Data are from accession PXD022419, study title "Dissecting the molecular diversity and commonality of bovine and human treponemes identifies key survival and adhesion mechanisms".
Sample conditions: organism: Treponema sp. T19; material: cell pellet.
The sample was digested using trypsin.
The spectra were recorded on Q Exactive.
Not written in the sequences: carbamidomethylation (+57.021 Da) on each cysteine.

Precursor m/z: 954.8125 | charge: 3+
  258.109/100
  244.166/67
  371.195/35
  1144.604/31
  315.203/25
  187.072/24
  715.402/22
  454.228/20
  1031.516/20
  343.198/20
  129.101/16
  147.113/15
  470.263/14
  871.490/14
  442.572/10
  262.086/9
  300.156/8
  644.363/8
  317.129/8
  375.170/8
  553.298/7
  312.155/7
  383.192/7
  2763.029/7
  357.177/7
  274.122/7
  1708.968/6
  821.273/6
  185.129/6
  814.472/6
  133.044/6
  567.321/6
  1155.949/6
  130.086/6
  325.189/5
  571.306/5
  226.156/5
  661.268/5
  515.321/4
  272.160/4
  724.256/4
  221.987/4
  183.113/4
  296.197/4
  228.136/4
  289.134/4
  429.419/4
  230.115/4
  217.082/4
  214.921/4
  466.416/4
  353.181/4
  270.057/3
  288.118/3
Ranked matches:
1. ADALVTLTDSDELNM[Oxidation]IICGVAESLAPK - 0.99
PTMs: oxidation on M15; Formula: C121H204N30O45S2; Precursor mass error: +4.1 ppm; Source protein: Trk system potassium uptake protein TrkA (HMPREF9195_00210, A0AA87TFF7); Position in protein: 66-92; Neutral mass: 2861.416 Da
Peak assignments: 129.101 = y1-H2O, 130.086 = y1-NH3, 133.044 = imm. C(cam), 147.113 = y1, 185.129 = int. AL, 187.072 = b2, 217.082 = int. TD, 226.156 = y2-H2O, 228.136 = int. LN, 230.115 = a3, 244.166 = y2, 258.109 = b3, 262.086 = int. NM[Oxidation], 272.160 = int. SLA, 274.122 = int. IC, 288.118 = int. AES, 300.156 = int. DAL, 315.203 = y3, 317.129 = int. CGV, 343.198 = a4, 353.181 = b4-H2O, 357.177 = int. ELN, 371.195 = b4, 375.170 = int. LNM[Oxidation], 470.263 = b5, 515.321 = y5, 553.298 = b6-H2O, 571.306 = b6, 644.363 = y6, 715.402 = y7, 814.472 = y8, 871.490 = y9, 1031.516 = y10, 1144.604 = y11